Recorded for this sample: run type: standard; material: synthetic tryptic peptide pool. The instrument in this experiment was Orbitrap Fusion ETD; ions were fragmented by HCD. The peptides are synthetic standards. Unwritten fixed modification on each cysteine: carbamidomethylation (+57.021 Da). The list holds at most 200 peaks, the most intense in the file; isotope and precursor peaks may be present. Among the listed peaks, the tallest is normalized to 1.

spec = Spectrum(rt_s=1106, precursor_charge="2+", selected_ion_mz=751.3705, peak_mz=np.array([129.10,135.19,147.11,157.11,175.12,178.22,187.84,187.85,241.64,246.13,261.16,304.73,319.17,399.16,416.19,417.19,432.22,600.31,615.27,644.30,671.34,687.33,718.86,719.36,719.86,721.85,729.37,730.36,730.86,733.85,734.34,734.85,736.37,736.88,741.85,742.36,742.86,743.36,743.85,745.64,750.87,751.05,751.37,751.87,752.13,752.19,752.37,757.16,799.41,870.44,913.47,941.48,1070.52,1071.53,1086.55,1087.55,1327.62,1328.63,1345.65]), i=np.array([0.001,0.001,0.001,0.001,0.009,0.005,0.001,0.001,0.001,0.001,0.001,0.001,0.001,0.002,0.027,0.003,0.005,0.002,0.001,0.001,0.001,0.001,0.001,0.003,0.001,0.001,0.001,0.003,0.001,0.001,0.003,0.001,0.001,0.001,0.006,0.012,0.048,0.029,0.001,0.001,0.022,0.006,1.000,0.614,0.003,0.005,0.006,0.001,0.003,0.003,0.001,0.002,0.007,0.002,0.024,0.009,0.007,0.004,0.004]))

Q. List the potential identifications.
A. RSGDLAAQAAEQER - 99%

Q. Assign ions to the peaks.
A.
y1-18: 157.11
y1: 175.12
b4-17: 399.16
b4: 416.19
b4 isotope: 417.19
y3: 432.22
b6: 600.31
y5-17: 615.27
b7: 671.34
precursor-18(2+): 742.36
precursor-17(2+): 742.86
precursor-17(2+) isotope: 743.36
precursor(2+): 751.37
precursor(2+) isotope: 751.87
precursor(2+) 2nd isotope: 752.37
b8: 799.41
b9: 870.44
b10: 941.48
b11: 1070.52
b11 isotope: 1071.53
y10: 1086.55
y10 isotope: 1087.55
b13: 1327.62
b13 isotope: 1328.63

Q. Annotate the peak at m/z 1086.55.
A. The ion y10 accounts for m/z 1086.55: the last 10 residues (LAAQAAEQER), charge 1+.

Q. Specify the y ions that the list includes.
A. y1, y3 and y10.

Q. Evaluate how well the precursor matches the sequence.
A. The theoretical value, m/z 751.3713, yields a relative error of -1.1 ppm.